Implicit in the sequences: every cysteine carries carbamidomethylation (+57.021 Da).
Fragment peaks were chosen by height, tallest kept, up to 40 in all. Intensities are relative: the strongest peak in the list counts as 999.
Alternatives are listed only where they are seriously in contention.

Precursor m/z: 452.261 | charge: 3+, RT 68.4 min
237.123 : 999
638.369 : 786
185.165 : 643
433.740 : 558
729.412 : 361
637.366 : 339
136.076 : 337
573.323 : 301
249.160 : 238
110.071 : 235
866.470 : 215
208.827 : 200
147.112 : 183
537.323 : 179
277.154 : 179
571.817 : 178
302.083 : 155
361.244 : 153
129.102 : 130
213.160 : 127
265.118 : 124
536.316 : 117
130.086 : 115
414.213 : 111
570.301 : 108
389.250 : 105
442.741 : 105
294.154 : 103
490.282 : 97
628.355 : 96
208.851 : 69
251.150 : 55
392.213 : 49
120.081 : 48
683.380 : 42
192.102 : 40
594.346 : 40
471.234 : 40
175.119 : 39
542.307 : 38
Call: VIYIHGVPDTLK (0.99)
Elemental formula: C64H103N15O17; Matched intensity: 56%; Backbone bonds with an ion: 9 of 11; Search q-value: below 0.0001; From protein: Uncharacterized protein (BSQ50_11785, A0A3S6QYU3); Position in protein: 146-157; Protein's organism: Liquorilactobacillus nagelii; Neutral mass: 1353.761 Da
Peak assignments:
| m/z | ion |
|---|---|
| 147.112 | y(1) |
| 361.244 | y(3) |
| 573.323 | y(5) |
| 729.412 | y(7) |
| 866.470 | y(8) |
| 433.740 | y(8)++ |
| 490.282 | y(9)++ |
| 571.817 | y(10)++ |
| 628.355 | y(11)++ |
| 213.160 | b(2) |
| 683.380 | b(6) |
| 129.102 | y(1)-H2O |
| 130.086 | y(1)-NH3 |
| 185.165 | a(2) |
| 249.160 | int. IY-CO |
| 251.150 | int. IH |
| 277.154 | int. IY |
| 294.154 | int. HGV |
| 414.213 | int. YIH |
| 471.234 | int. YIHG |
| 110.071 | H immonium |
| 136.076 | Y immonium |

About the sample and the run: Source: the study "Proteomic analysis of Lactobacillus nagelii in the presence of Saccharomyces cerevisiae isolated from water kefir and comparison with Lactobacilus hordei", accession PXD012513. Sample conditions: organism: Liquorilactobacillus hordei; strain: TMW 1.1822; material: whole culture cells; treatment: none (single culture); time: 10 hour; medium: water kefir medium. Proteins were proteolysed with trypsin. Precursors were fragmented using HCD; instrument: Q Exactive HF.